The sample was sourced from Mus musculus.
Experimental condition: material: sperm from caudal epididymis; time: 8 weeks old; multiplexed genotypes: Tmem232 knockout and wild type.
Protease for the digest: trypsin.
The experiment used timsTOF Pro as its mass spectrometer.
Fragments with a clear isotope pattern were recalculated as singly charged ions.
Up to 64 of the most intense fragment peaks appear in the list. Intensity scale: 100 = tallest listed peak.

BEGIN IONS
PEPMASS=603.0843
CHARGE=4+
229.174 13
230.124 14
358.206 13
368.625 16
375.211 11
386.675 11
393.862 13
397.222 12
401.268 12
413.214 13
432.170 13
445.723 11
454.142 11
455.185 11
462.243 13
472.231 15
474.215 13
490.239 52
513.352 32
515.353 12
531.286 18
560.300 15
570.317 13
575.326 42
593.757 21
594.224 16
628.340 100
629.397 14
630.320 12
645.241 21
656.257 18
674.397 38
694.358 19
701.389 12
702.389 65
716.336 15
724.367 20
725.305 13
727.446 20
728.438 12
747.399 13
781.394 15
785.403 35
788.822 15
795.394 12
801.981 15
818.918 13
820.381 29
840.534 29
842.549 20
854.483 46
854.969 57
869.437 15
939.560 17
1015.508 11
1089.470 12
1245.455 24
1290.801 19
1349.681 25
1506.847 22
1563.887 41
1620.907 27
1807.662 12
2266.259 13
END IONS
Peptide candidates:
- (+26.02)-RGYSLVSGGTDTHLVLVDLRPK [35%]
- something else [65%]
Neutral mass: 2408.308 Da
Peak identities: y(4) = 513.352; y(6) +VD = 727.446; y(7) +L = 840.534; y(11) = 1290.801; y(13) +TD = 1506.847; y(14) +G = 1563.887; y(15) +G = 1620.907; y(16)^2 +S = 854.483; b(4) = 490.239; b(6) +LV = 702.389; b(15)^2 = 785.403; b(4)-H2O = 472.231; a(3) = 375.211; a(4) = 462.243; a(6) = 674.397; int TDTH = 455.185